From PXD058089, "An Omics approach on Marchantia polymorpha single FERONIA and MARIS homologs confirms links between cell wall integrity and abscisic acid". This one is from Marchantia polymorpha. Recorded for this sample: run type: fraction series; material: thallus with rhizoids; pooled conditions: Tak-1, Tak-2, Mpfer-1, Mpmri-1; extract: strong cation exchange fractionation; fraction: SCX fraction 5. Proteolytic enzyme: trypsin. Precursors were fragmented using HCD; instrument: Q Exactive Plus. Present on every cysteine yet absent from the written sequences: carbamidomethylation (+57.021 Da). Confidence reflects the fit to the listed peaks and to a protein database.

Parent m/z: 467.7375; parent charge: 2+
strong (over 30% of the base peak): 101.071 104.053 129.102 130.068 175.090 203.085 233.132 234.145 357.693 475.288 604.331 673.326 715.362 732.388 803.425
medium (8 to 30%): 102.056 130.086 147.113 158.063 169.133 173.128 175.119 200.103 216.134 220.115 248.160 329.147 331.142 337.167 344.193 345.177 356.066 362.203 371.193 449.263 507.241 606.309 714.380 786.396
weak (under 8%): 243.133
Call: MAQELQSK
Confidence in the match: 0.99
Modifications: none; Formula: C38H67N11O14S; Calculated monoisotopic mass: 933.4590 Da; Precursor error: +1.6 ppm; Bonds covered: 7 of 7; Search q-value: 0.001; Protein's organism: Marchantia polymorpha; Observed mass: 933.460 Da; Cleavage: one end was not made by the enzyme
Ion assignments:
101.071	imm. Q
102.056	imm. E
104.053	imm. M
129.102	y1-H2O
130.086	y1-NH3
147.113	y1
175.090	a2
200.103	internal AQ
203.085	b2
216.134	y2-H2O
234.145	y2
243.133	internal EL
329.147	internal AQE
331.142	b3
344.193	y3-H2O
345.177	y3-NH3
357.693	y6-H2O++
362.203	y3
371.193	internal QEL
475.288	y4
604.331	y5
714.380	y6-H2O
715.362	y6-NH3
732.388	y6
786.396	y7-NH3
803.425	y7